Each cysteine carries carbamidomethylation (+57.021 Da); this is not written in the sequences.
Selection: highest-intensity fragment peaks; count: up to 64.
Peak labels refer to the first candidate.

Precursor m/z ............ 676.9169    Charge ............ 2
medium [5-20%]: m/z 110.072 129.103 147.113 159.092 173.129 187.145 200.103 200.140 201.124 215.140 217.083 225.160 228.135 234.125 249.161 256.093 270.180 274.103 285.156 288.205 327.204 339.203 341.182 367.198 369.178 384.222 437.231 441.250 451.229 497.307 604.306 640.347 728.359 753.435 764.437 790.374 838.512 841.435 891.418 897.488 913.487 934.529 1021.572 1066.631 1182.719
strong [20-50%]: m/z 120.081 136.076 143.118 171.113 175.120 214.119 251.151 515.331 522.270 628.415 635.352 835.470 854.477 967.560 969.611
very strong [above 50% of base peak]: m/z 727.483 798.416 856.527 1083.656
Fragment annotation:
y1 +R	175.120
y2 +L	288.205
y4 +NL	515.331
y5 +L	628.415
y6 +V	727.483
y7 +E	856.527
y8 +L	969.611
y9 +N	1083.656
y10 +V	1182.719
b2 +GL	171.113
b3 +V	270.180
b4 +N	384.222
b5 +L	497.307
b8 +EVL	838.512
y9-NH3	1066.631
b4-NH3	367.198
b9-H2O	934.529
a2	143.118
internal-NL-CO	200.140
internal-VN	214.119
internal-NL	228.135
internal-LVN	327.204
Proposed sequence: GLVNLEVLNLLR (prob. 0.99)
PTMs: none
Formula: C61H109N17O17
Theoretical neutral mass: 1351.8187 Da
Mass error: +0.4 ppm
Protein: Leucine-rich repeat protein (LRRP), putative (Tb11.01.4390, Q382S6)
Order not fixed by the main ion series: G1-L2, N9-L10

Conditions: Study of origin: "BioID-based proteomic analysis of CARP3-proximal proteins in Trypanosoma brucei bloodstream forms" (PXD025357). Sample organism: Trypanosoma brucei. Recorded for this sample: material: cells; time: bloodstream form. Proteolysis: trypsin. Measured on Q Exactive. Processing: isotope clusters collapsed and converted to charge 1; other peaks left as measured.